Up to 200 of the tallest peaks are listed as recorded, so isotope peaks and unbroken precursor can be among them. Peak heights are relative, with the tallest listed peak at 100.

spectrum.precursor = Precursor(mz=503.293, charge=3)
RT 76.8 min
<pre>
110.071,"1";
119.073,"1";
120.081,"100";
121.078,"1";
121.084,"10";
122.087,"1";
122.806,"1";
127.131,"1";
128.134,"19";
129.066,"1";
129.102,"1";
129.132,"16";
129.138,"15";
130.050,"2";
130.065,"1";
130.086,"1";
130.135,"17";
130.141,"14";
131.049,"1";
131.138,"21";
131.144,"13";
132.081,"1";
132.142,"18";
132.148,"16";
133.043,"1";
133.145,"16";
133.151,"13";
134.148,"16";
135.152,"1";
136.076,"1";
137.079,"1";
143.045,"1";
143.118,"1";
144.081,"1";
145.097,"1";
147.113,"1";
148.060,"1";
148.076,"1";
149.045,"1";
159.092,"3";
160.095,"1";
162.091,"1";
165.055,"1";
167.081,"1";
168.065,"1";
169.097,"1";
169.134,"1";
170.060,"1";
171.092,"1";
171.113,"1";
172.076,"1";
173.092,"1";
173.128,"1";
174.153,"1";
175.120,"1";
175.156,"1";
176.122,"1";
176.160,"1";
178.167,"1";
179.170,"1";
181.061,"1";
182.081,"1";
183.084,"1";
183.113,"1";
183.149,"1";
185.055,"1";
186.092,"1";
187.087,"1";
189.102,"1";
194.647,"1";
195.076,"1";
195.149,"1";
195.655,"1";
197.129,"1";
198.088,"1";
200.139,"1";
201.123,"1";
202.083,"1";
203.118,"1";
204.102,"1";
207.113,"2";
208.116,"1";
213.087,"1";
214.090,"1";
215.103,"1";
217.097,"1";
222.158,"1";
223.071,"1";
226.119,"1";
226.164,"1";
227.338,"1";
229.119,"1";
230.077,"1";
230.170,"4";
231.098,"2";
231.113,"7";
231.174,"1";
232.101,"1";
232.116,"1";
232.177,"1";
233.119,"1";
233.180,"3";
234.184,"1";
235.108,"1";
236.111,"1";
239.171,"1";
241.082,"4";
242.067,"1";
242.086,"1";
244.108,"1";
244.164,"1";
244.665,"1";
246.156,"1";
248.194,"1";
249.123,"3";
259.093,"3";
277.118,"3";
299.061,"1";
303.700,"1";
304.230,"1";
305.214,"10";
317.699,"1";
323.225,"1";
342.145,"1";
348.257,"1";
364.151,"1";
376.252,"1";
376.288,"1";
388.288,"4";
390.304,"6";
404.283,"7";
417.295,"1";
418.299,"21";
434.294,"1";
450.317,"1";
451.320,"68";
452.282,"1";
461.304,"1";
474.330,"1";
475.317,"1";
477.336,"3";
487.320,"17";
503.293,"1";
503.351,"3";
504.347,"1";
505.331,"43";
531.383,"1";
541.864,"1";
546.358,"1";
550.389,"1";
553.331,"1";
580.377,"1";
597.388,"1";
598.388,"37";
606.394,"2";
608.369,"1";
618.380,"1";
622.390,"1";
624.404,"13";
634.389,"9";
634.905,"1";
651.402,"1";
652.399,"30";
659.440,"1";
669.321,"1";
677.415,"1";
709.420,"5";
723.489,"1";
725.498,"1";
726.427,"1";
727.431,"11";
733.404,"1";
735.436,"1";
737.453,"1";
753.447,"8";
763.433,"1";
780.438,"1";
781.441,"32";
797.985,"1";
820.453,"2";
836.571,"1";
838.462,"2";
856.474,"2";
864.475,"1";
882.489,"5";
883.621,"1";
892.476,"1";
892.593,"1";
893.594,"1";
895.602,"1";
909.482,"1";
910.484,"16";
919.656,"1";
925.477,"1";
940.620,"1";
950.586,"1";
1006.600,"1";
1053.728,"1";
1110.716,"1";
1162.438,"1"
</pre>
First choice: (tmtpro)-LSFEEFK(tmtpro)
How sure: confident, 99%
Modifications: a TMTpro tag on the N-terminus and a TMTpro tag on K7 | Theoretical neutral mass: 1506.8579 Da | Cleavages seen: 6 of 6 | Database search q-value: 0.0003 | Protein match: N-terminal EF-hand calcium-binding protein 1 (Necab1, Q9ESB5) | Species: Rattus norvegicus | Precursor neutral mass: 1506.857 Da | Residues the ladder does not order: none
Identified fragments: 451.320 y1; 226.164 y1 2+; 598.388 y2; 727.431 y3; 856.474 y4; 418.299 b1; 505.331 b2; 652.399 b3; 781.441 b4; 910.484 b5; 434.294 y1-NH3; 580.377 y2-H2O; 709.420 y3-H2O; 838.462 y4-H2O; 487.320 b2-H2O; 634.389 b3-H2O; 763.433 b4-H2O; 892.476 b5-H2O; 390.304 a1; 477.336 a2; 624.404 a3; 753.447 a4; 882.489 a5; 503.293 parent 3+; 207.113 internal SF-CO; 217.097 internal SF-H2O; 231.098 internal EE-CO; 235.108 internal SF; 241.082 internal EE-H2O; 249.123 internal FE-CO; 259.093 internal EE; 277.118 internal FE; 364.151 internal SFE; 120.081 imm F; 305.214 cleaved tag; 127.131 reporter ion; 128.134 reporter ion; 129.132 reporter ion; 129.138 reporter ion; 130.135 reporter ion; 130.141 reporter ion; 131.138 reporter ion; 131.144 reporter ion; 132.142 reporter ion; 132.148 reporter ion; 133.145 reporter ion; 133.151 reporter ion; 134.148 reporter ion; 135.152 reporter ion; 121.084 imm F iso1; 122.087 imm F iso2; 208.116 internal SF-CO iso1; 232.101 internal EE-CO iso1; 236.111 internal SF iso1; 242.086 internal EE-H2O iso1

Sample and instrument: The sample was prepared from Rattus norvegicus. Sample details: material: hippocampus; time: aged (70 weeks old at start); tmt mix: ethanol gavage and water gavage rats; fraction: 8. Digest: trypsin. Acquisition was done on Q Exactive HF.